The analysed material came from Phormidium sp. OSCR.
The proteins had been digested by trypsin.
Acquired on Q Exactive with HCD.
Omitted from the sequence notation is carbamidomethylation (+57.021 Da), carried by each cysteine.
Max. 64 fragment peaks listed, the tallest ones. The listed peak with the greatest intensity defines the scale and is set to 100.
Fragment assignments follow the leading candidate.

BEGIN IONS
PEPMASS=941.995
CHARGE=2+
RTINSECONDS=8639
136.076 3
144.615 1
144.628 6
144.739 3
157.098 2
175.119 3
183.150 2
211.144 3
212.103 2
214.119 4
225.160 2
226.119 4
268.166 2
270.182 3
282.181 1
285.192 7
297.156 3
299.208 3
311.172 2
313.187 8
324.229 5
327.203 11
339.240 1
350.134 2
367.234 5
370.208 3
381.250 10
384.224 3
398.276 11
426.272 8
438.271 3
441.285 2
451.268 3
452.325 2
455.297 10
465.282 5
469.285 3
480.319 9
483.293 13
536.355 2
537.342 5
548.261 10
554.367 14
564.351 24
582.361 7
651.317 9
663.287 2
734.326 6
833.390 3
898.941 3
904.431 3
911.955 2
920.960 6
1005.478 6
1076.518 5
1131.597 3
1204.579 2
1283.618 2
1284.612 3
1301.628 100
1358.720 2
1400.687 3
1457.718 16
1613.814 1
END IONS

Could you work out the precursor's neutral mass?
1881.975 Da, i.e. (m/z − 1.00728) × 2.

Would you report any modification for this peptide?
No modification to report.

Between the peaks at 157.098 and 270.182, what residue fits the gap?
Here the gap is 113.084, a match for leucine or isoleucine (L/I) with its residue mass of 113.084.

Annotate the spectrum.
175.119: y1, 548.261: y5, 663.287: y6, 734.326: y7, 833.390: y8, 904.431: y9, 1005.478: y10, 1076.518: y11, 1204.579: y12, 1301.628: y13, 651.317: y13(2+), 1400.687: y14, 1457.718: y15, 1613.814: y17, 157.098: b2, 270.182: b3, 327.203: b4, 426.272: b5, 483.293: b6, 582.361: b7, 1283.618: y13-H2O, 1284.612: y13-NH3, 465.282: b6-H2O, 564.351: b7-H2O, 299.208: a4, 398.276: a5, 455.297: a6, 554.367: a7, 214.119: int GVG, 226.119: int PQ, 297.156: int PQA, 313.187: int GVGV

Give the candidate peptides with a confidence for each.
GVLGVGVPQATAVADCAAAR [99%]

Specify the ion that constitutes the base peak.
m/z 1301.628 is due to y13, that is, the last 13 residues (PQATAVADCAAAR), charge 1+.

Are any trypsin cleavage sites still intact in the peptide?
Missed cleavages: none.

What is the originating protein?
IMP dehydrogenase family protein (Osc7112_1952, K9VGQ7, Phormidium nigroviride), residues 226 to 245.

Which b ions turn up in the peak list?
b2, b3, b4, b5, b6 and b7.